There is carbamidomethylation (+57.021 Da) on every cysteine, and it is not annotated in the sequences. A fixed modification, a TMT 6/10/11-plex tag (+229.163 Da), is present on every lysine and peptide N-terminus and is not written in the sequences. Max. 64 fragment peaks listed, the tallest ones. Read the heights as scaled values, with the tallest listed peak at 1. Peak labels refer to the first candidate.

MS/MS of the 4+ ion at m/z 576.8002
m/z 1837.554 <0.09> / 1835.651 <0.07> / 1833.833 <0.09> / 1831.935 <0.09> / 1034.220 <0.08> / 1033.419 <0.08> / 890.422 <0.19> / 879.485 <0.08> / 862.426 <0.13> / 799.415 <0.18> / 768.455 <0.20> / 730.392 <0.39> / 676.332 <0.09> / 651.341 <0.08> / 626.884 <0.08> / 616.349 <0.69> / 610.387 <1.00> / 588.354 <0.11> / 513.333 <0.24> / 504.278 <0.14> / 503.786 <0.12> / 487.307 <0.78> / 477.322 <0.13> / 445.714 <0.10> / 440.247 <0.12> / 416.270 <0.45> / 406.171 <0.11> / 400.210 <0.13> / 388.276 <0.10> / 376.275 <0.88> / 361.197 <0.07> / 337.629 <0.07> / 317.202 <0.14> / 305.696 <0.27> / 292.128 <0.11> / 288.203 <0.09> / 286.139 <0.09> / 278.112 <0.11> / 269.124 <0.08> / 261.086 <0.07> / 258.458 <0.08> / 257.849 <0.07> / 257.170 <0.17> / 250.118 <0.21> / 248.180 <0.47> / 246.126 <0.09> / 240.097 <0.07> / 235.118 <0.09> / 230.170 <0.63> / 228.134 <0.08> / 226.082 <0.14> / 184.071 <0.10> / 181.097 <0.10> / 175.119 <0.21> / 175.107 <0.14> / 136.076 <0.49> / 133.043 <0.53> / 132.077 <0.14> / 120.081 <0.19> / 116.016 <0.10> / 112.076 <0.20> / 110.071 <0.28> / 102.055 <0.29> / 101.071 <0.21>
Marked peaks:
- immonium Q, 101.07
- immonium E, 102.06
- immonium H, 110.07
- immonium C(cam), 133.04
- immonium Y, 136.08
- internal-IN, 228.13
- whole tag, 230.17
- internal-PH, 235.12
- internal-NY-CO, 250.12
- y2++, 257.17
- internal-NY, 278.11
- internal-YQ, 292.13
- y3++, 305.70
- b1, 317.20
- y1, 376.28
- a2, 388.28
- internal-NYQ, 406.17
- b2, 416.27
- y6-NH3++, 440.25
- b3, 487.31
- y7-H2O++, 503.79
- y7-NH3++, 504.28
- y2, 513.33
- a4, 588.35
- y3, 610.39
- b4, 616.35
- y9++, 651.34
- b5, 730.39
- y5, 768.46
- a6, 862.43
- y6-NH3, 879.49
- b6, 890.42
Possible sequences:
- SVAENCINYQQGTPHK (99%)
Mods: only the fixed ones
Intensity explained: 71%
Taxon: Mus musculus
Neutral mass: 2303.172 Da
Order not shown by the fragments: N8-Q11, G12-T13

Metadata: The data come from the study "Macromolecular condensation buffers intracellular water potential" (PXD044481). The sample was taken from Mus musculus. The sample: material: primary lung fibroblasts; tmt channels: control, hypoosmotic, hyperosmotic, low temperature, high temperature (duplicates) mixed in one run. Protein cleavage by trypsin. Peptides were fragmented with HCD and the spectra were recorded on Q Exactive.